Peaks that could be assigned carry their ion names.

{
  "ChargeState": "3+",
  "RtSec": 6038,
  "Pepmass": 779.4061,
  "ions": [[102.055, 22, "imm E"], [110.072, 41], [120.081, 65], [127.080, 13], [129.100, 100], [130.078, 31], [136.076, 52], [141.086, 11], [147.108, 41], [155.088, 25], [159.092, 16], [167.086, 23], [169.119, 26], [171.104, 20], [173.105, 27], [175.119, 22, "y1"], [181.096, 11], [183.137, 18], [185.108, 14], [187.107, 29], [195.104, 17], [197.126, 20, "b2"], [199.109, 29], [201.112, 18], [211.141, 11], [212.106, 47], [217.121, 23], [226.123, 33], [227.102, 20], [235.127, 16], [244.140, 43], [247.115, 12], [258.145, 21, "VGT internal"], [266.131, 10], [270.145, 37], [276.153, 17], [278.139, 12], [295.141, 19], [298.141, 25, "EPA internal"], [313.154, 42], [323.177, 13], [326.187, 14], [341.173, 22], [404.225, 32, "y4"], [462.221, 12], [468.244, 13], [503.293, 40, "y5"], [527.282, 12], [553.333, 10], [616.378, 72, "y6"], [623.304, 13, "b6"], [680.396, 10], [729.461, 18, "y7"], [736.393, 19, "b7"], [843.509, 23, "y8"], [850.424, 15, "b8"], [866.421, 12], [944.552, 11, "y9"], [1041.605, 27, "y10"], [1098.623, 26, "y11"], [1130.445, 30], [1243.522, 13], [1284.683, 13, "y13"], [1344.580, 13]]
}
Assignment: VPEPAEINTTGEGPTNIIVGTAR, probability 0.99
Modifications: none
Calculated monoisotopic mass: 2335.2020 Da
Mass error: -2.3 ppm
Explained intensity: 27%
Protein match: Flagellar hook protein FlgE (A0A1L1QK18)
Location: 648-670
Observed mass: 2335.196 Da

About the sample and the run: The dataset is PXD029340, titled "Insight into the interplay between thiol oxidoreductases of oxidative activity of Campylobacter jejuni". organism=Campylobacter jejuni subsp. jejuni 81116. Recorded for this sample: strain: 81116; genome: CP000814; material: cells; extract: periplasmic proteins (osmotic shock, TCA precipitation); medium: BHI with 5% fetal bovine serum; time: 16-18 h; setting: microaerobic, 37 °C. The digestion used trypsin. The measurements were made on Q Exactive.